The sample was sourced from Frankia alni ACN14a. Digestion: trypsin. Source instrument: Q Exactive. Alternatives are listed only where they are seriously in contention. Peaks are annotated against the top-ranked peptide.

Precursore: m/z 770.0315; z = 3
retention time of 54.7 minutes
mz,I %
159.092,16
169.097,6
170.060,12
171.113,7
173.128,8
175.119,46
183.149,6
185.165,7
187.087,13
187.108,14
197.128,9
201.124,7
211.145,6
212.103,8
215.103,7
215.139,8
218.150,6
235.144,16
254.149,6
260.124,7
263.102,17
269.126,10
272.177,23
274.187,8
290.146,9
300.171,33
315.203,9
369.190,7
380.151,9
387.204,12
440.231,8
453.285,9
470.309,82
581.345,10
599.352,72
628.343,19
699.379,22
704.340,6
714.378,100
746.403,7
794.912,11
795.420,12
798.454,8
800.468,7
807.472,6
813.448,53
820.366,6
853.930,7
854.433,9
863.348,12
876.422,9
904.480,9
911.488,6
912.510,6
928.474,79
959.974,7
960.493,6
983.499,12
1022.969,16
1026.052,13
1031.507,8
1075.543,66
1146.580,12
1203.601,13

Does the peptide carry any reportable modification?
None.

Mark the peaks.
175.119 y1 | 274.187 y2 | 470.309 y4 | 599.352 y5 | 714.378 y6 | 813.448 y7 | 928.474 y8 | 1075.543 y9 | 1146.580 y10 | 1203.601 y11 | 300.171 b2 | 387.204 b3 | 453.285 y4-NH3 | 581.345 y5-H2O | 369.190 b3-H2O | 440.231 b4-H2O | 704.340 b6-H2O | 272.177 a2 | 187.108 internal DV-CO | 197.128 internal PV | 212.103 internal PN | 215.103 internal DV | 260.124 internal SAT | 263.102 internal FD | 269.126 internal GPN | 159.092 immonium W

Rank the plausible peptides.
1. LWSATYDGPNGAFDVDEPVVR - very high

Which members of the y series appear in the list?
y1, y2, y4, y5, y6, y7, y8, y9, y10 and y11.